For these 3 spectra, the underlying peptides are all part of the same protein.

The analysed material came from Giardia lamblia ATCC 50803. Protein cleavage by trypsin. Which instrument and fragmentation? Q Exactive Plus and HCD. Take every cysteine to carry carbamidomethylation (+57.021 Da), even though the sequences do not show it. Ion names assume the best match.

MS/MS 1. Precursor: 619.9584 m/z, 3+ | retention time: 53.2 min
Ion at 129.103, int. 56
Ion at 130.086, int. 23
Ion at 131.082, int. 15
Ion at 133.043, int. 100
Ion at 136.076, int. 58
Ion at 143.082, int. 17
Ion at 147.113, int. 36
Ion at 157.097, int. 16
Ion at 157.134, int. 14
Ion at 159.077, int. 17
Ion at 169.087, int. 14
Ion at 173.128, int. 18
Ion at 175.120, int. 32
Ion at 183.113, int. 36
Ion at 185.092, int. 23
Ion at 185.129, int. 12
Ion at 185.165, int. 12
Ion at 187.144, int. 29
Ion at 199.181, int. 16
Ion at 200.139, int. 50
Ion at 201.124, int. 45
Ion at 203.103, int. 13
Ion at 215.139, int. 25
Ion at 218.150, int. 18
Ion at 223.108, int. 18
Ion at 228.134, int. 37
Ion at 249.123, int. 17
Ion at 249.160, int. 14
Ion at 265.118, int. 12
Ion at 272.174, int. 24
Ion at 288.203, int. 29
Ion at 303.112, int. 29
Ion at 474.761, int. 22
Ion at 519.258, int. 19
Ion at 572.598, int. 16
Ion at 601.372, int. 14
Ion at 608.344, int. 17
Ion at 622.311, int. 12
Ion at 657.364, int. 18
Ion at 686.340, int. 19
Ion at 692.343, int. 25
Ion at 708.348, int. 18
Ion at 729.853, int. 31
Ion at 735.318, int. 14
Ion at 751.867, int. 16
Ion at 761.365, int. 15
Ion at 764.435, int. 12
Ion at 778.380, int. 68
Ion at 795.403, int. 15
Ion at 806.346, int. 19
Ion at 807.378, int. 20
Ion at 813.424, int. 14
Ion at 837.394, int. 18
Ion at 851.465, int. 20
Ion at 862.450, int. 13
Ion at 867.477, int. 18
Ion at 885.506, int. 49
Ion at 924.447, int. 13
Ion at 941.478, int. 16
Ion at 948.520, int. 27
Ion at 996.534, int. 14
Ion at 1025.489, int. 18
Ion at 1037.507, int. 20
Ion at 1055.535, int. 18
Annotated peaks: 175.120: y1, 288.203: y2, 601.372: y5, 867.477: y7, 1055.535: y9, 622.311: y11++, 686.340: y13++, 729.853: y14++, 778.380: y15++, 572.598: y16+++, 143.082: b2, 303.112: b3, 1037.507: y9-H2O, 519.258: y9-H2O++, 133.043: Imm-C(cam)
Putative peptide: AACPSGASTGMHEALELR
Probability correct: 99%

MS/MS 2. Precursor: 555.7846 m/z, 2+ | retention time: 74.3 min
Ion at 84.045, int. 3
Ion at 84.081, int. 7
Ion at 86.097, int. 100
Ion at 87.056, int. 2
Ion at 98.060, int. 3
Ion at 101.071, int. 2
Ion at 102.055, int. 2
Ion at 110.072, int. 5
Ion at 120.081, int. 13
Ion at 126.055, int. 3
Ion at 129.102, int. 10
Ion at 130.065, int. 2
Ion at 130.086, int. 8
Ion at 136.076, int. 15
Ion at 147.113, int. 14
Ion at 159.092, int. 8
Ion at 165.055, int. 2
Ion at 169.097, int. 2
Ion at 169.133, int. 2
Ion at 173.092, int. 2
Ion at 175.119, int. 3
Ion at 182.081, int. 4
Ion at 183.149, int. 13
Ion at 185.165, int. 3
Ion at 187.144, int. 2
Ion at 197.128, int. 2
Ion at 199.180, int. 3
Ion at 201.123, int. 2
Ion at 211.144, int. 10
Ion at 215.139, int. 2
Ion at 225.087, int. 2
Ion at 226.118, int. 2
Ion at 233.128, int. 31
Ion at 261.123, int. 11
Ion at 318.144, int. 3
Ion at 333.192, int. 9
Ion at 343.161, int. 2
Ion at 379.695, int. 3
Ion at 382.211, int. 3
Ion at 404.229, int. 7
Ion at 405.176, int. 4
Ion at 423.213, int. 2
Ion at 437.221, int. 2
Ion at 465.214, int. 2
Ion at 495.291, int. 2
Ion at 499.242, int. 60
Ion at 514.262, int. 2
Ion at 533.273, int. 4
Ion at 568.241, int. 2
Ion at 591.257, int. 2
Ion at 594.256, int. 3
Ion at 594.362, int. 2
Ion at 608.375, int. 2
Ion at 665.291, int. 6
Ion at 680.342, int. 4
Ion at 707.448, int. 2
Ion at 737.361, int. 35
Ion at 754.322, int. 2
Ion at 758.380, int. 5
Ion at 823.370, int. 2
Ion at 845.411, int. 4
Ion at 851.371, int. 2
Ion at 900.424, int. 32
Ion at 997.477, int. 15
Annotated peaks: 147.113: y1, 333.192: y2, 404.229: y3, 533.273: y4, 680.342: y5, 737.361: y6, 900.424: y7, 997.477: y8, 499.242: y8++, 211.144: b2, 129.102: y1-H2O, 130.086: y1-NH3, 183.149: a2, 233.128: internal PY-CO, 261.123: internal PY, 318.144: internal PYG, 405.176: internal GFEA, 465.214: internal PYGF, 594.256: internal PYGFE, 665.291: internal PYGFEA, 84.045: Imm-E-H2O, 84.081: Imm-K-NH3, 86.097: Imm-L/I, 102.055: Imm-E, 120.081: Imm-F, 136.076: Imm-Y, 159.092: Imm-W
Putative peptide: IPYGFEAWK
Probability correct: 99%
Likely also present: VPQGVILLSPFHETK [z=3] - 197.128: b2, 382.211: b4, 514.262: y4, 594.362: b6, 707.448: b7, 758.380: y6, 845.411: y7

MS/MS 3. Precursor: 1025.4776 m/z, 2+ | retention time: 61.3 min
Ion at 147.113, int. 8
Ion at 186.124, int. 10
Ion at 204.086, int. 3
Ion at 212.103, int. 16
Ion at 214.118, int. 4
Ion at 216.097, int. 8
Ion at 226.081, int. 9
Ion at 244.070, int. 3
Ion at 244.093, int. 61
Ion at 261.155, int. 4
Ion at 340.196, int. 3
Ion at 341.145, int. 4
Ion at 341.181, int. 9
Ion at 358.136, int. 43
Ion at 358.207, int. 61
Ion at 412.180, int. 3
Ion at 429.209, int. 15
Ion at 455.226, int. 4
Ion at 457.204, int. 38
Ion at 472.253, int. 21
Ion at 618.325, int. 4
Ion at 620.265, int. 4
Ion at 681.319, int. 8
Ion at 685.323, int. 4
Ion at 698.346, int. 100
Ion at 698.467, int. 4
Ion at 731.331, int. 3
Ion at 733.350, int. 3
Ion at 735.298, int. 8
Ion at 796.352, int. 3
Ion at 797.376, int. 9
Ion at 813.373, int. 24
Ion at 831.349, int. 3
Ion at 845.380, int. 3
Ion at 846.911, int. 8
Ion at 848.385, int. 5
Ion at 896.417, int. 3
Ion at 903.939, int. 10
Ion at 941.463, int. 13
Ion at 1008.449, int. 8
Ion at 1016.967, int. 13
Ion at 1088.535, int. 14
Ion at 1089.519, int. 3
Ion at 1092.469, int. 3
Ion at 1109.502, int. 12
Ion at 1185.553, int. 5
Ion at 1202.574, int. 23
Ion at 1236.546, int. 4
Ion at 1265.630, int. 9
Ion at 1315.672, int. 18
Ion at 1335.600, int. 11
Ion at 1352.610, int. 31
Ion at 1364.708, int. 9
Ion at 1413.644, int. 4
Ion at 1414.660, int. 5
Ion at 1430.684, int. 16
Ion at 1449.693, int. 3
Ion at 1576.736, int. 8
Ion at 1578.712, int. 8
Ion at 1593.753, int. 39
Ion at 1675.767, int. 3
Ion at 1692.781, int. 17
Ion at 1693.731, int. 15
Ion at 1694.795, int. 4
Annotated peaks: 147.113: y1, 261.155: y2, 358.207: y3, 472.253: y4, 698.346: y6, 813.373: y7, 941.463: y8, 1088.535: y9, 1202.574: y10, 1315.672: y11, 1430.684: y12, 1593.753: y13, 797.376: y13++, 846.911: y14++, 903.939: y15++, 244.093: b2, 358.136: b3, 457.204: b4, 620.265: b5, 735.298: b6, 848.385: b7, 1109.502: b9, 1352.610: b11, 1449.693: b12, 1578.712: b13, 1692.781: b14, 340.196: y3-H2O, 341.181: y3-NH3, 455.226: y4-NH3, 681.319: y6-NH3, 796.352: y7-NH3, 1185.553: y10-NH3, 1413.644: y12-NH3, 1576.736: y13-NH3, 1675.767: y14-NH3, 226.081: b2-H2O, 831.349: b7-NH3, 1092.469: b9-NH3, 1335.600: b11-NH3, 216.097: a2, 429.209: a4, 1016.967: precursor-NH3++, 186.124: internal NV-CO, 212.103: internal NP, 214.118: internal NV, 341.145: internal PEN, 1414.660: y12-NH3 iso1
Putative peptide: NENVYDLNFKDPENPNK
Probability correct: 99%

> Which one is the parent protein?
phosphopyruvate hydratase (GL50803_0011118, E2RTS6, Giardia intestinalis).

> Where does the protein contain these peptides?
AACPSGASTGMHEALELR (37-54), NENVYDLNFKDPENPNK (267-283), IPYGFEAWK (437-445).

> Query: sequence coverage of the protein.
10% (44 of 445 residues).